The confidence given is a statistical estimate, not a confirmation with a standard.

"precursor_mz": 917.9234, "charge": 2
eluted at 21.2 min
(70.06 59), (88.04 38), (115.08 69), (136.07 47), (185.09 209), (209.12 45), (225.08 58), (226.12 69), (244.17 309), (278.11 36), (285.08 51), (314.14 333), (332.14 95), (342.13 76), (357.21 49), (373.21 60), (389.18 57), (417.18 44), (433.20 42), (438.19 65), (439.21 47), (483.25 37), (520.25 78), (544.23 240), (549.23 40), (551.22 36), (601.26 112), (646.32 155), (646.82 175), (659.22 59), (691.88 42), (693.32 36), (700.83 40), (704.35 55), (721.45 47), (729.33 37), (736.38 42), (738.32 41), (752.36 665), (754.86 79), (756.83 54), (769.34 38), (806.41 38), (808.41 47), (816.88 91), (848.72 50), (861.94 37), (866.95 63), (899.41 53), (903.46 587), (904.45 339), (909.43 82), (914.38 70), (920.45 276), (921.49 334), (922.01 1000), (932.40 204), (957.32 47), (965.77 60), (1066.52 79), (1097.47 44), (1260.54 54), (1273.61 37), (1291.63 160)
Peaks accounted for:
244.17  y2 +PK
373.21  y3 +E
806.41  y7
903.46  y8 +P
1066.52  y9 +Y
1291.63  y11 +PQ
646.32  y11++
752.36  y13++ +PD
816.88  y14++ +E
332.14  b3 +TTE
544.23  b5 +PD
769.34  b7 +PQ
932.40  b8 +Y
1273.61  y11-H2O
185.09  b2-H2O
314.14  b3-H2O
914.38  b8-H2O
909.43  p-NH3++
226.12  internal-PQ
342.13  internal-EPD
389.18  internal-PQY
601.26  internal-PDPQY
70.06  imm. P
88.04  imm. D
136.07  imm. Y
646.82  y11++ 13C
Best candidate: TTEPDPQYPATNFEPK, very strong
Modified residues: none
Elemental formula: C82H119N19O29
Calculated monoisotopic mass: 1833.8421 Da
Error: -5.4 ppm
Share of listed intensity explained: 53%
Cleavages seen: 8 of 15
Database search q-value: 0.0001
Source protein: Transmembrane protein (MEALZ_3950, G4T0K2)
Residues: 60-75
Protein's organism: Methylotuvimicrobium alcaliphilum

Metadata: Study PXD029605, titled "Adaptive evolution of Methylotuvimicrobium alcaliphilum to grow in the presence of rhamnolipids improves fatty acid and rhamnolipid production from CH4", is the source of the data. The analysed material came from Methylotuvimicrobium alcaliphilum 20Z. Protease: trypsin. The experiment used 6550 iFunnel Q-TOF LC/MS as its mass spectrometer.